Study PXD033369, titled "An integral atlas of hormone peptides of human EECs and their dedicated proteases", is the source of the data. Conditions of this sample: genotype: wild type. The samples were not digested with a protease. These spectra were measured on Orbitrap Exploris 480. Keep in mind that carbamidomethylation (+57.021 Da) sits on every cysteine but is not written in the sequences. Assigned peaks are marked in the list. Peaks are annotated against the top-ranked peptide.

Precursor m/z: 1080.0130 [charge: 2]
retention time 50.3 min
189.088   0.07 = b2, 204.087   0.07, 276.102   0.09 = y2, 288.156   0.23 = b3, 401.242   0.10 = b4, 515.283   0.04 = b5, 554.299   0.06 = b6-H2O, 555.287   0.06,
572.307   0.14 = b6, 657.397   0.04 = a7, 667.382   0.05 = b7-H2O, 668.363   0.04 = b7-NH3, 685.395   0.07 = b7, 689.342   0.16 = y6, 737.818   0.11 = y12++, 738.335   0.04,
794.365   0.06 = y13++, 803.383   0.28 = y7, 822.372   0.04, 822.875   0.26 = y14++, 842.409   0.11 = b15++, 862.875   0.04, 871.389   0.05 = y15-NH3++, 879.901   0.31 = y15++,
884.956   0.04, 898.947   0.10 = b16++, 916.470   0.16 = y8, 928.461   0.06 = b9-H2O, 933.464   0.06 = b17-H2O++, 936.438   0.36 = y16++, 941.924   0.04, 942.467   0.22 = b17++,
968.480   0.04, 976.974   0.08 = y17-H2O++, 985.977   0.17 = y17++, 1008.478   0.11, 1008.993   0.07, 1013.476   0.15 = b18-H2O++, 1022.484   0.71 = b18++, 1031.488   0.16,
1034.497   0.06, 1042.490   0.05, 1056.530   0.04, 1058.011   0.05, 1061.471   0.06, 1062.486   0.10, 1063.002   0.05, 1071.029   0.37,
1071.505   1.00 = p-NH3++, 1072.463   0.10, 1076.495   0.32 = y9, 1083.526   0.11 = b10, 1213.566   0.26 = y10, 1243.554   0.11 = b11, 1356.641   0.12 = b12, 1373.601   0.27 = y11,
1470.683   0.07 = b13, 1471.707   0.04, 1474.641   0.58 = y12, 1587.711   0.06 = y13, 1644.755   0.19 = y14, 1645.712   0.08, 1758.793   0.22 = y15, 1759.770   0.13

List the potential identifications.
STVINGITCHCINGRLSCP, near certain, 99%

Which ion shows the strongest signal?
m/z 1071.505 is p-NH3++: the whole peptide after loss of ammonia.